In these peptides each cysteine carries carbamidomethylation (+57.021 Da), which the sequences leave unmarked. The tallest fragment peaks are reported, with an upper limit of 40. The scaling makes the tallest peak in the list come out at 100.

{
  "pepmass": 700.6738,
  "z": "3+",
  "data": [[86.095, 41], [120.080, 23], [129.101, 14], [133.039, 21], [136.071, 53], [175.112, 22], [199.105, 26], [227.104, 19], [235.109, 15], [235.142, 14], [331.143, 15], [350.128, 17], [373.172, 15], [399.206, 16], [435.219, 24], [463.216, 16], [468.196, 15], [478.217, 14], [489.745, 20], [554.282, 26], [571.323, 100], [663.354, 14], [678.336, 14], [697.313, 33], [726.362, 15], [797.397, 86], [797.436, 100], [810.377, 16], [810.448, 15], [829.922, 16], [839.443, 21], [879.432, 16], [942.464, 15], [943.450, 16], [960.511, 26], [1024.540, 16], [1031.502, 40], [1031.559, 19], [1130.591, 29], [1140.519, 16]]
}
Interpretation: FSDIYALCVAYPEPLGER
Estimated probability: 0.99
Formula: C96H142N22O29S
Theoretical neutral mass: 2099.0034 Da
Matched intensity: 52%
Bonds covered: 9 of 17
Order taken from the database: F1-S2, Y5-A6, L7-C8, P12-E13, P14-R18
Peak labels: y5 571.323; y7 797.397; L/I immonium 86.095; y9 1031.502; b6 697.313; y10 1130.591; y5-NH3 554.282; a4 435.219; F immonium 120.080; b3 350.128; y14-H2O²⁺ 810.377; y7²⁺ 399.206; b4 463.216; y8-NH3 943.450; b10 1140.519; b2 235.109; internal CVA 331.143; y8-H2O 942.464

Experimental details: Source organism: Homo sapiens. Protease used: trypsin. The data come from TripleTOF 5600.